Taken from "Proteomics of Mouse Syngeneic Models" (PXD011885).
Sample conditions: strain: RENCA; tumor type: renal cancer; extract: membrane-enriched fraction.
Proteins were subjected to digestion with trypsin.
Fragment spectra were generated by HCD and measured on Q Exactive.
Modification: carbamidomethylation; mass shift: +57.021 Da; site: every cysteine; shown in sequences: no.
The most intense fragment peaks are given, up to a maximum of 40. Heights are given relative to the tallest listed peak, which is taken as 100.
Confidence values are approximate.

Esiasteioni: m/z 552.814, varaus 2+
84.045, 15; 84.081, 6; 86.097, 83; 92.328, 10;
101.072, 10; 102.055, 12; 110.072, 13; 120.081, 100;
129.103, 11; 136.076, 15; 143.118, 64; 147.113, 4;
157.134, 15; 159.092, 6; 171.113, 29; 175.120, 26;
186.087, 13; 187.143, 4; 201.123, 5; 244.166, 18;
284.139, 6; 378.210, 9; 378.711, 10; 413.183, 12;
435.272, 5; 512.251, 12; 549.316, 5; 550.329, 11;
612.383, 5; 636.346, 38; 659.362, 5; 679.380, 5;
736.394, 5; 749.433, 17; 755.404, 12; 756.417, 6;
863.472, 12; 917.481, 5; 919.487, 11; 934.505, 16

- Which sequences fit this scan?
  1) GIANLSNFIR, probability 99%

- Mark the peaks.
  86.097  imm. L/I
120.081  imm. F
143.118  a2
171.113  b2
175.120  y1
186.087  internal AN
201.123  internal LS
435.272  y3
549.316  y4
636.346  y5
749.433  y6
863.472  y7
917.481  y8-NH3
934.505  y8